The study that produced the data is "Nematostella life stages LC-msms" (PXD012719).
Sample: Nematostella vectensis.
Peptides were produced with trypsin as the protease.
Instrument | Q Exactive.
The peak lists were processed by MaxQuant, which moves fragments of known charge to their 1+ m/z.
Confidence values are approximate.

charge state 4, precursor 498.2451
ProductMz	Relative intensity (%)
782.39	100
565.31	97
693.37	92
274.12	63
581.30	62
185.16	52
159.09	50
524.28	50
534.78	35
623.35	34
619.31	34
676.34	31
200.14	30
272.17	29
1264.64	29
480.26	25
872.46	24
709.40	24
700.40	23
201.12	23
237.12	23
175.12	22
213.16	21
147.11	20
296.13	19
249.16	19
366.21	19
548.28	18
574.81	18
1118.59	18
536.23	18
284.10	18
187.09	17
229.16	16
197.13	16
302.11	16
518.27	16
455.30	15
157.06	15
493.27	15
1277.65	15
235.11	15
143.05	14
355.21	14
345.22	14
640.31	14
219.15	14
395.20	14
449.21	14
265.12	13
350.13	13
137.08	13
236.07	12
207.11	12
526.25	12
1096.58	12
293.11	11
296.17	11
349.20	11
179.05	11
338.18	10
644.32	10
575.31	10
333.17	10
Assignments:
147.11  y1
200.14  y2-H2O
201.12  y2-NH3
338.18  y3-NH3
350.13  b3
355.21  y3
518.27  y8++
574.81  y9++
581.30  y5
709.40  y6
872.46  y7
1277.65  y10
Candidates, best first: {"SDFVTYELYYKPEHAK": "99%"}
Chemical formula: C94H132N20O28; Monoisotopic mass: 1988.9520 Da; Backbone bonds with an ion: 9 of 15; Protein: Dynactin subunit 2 (NEMVEDRAFT_v1g242304, A7S251); Protein positions: 197-212; Protein's organism: Nematostella vectensis